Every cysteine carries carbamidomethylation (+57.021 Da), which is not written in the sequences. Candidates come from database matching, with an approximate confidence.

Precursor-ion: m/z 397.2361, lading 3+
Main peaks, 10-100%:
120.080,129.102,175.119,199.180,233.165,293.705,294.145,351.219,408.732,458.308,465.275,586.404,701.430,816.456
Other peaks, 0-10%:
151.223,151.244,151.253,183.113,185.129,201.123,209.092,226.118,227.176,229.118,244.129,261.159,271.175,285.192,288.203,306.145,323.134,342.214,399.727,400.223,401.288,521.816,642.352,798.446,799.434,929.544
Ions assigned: 175.119 (y1), 288.203 (y2), 701.430 (y6), 351.219 (y6^2), 929.544 (y8), 465.275 (y8^2), 521.816 (y9^2), 261.159 (b2), 271.175 (y2-NH3), 342.214 (y6-H2O^2), 233.165 (a2), 201.123 (int(EV-CO)), 229.118 (int(EV)), 120.080 (immonium F)
Peptide call: FLEVAQITLR 0.98
Elemental formula: C55H92N14O15; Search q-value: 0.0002; Protein: Prospero homeobox protein 1 (PROX1, Q92786); Protein positions: 681-690; Organism: Homo sapiens; Neutral mass: 1188.686 Da; Order not shown by the fragments: E3-V4, A5-T8

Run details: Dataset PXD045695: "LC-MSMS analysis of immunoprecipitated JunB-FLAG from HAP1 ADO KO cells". Taxon: Homo sapiens. Flag-Trap immunoprecipitation of JUNB-FLAG, on-bead reduction (DTT), alkylation (chloroacetamide), overnight Arg-C digestion, C18 desalting; nanoLC (Ultimate 3000, EASY-spray) coupled to Orbitrap Eclipse, label-free DDA. The sample: strain: HAP1; material: cells; genotype: ADO knockout, transfected with JUNB-FLAG plasmid; health: chronic myelogenous leukemia derived cell line; treatment: non-targeting control siRNA; dose: 25 nM siRNA; medium: IMDM; extract: JUNB-FLAG immunoprecipitation (Flag-Trap), Arg-C digest. Acquisition: HCD on Orbitrap Eclipse.